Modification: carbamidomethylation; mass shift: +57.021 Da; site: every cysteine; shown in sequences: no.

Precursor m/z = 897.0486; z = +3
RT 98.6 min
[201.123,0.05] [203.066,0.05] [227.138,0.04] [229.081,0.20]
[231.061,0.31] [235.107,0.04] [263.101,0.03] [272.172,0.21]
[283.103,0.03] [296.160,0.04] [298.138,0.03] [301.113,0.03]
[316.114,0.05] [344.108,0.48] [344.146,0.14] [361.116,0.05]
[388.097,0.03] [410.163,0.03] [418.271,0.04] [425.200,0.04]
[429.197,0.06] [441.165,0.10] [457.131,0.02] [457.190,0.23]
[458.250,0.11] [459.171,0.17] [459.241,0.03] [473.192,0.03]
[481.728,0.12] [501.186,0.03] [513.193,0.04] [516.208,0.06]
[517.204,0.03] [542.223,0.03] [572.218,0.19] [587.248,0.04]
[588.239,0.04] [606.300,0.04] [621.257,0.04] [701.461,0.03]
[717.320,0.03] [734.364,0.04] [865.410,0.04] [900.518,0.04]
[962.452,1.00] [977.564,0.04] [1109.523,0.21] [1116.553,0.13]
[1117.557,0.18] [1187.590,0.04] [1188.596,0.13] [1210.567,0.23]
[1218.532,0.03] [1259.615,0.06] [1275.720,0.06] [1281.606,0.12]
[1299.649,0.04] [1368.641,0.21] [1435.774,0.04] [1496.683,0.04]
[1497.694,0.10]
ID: (carb)-ADDLDFETGDAGASATFPMQCSALR
Conf.: highly likely, 90%
Mods: carbamylation on the N-terminus; Elemental formula: C111H169N31O43S2; Monoisotopic mass: 2688.1432 Da; Matched intensity: 39%
Peak assignments:
ion	m/z
y5	606.30
y6	734.36
y7	865.41
y8	962.45
y8^2	481.73
y9	1109.52
y10	1210.57
y11	1281.61
y12	1368.64
y14	1496.68
internal GDAG	301.11
internal DDL	344.15
internal DDLD	459.17

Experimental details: The sample was prepared from Homo sapiens. Sample conditions: clinical group: rheumatoid arthritis; material: CD19+ B cells; method: LC-MS/MS Q Exactive. For digestion, trypsin was used. Fragmentation was done with HCD.